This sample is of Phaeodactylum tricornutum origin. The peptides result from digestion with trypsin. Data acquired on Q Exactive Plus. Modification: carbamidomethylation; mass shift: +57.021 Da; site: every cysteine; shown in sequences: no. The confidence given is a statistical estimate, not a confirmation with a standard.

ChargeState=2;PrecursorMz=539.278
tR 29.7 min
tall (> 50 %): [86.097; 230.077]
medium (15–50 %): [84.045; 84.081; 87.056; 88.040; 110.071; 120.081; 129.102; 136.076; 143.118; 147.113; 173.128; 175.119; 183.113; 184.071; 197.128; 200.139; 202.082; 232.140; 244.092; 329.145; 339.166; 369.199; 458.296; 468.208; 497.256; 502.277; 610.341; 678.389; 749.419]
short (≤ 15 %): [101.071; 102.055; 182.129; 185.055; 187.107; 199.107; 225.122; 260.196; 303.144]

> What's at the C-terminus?
Arginine, written R.

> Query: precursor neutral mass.
1076.541 Da. Working: subtract the proton mass 1.00728 from the m/z, then multiply by 2.

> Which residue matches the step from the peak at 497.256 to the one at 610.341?
A gap of 113.085 fits leucine or isoleucine (L/I), residue mass 113.084.

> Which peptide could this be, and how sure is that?
(-17.03)-QLNELQHGR (prob. 90%)

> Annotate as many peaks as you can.
Imm-L/I = 86.10, Imm-H = 110.07, Imm-N = 87.06, y3 = 369.20, b3 = 339.17, y2 = 232.14, y4 = 497.26, a2 = 197.13, y1 = 175.12, y5 = 610.34, a1 = 84.05, b4 = 468.21, Imm-Q = 101.07, b2 = 225.12, Imm-E = 102.06

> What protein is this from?
Protein fucoxanthin chlorophyll a/c protein (PTTT1_LOCUS22645, A0A8J9S671), residues 152 to 160.

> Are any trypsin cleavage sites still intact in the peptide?
Missed sites: 0.

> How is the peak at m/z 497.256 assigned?
The ion at m/z 497.256 is y4, corresponding to the last 4 residues (QHGR), charge 1+.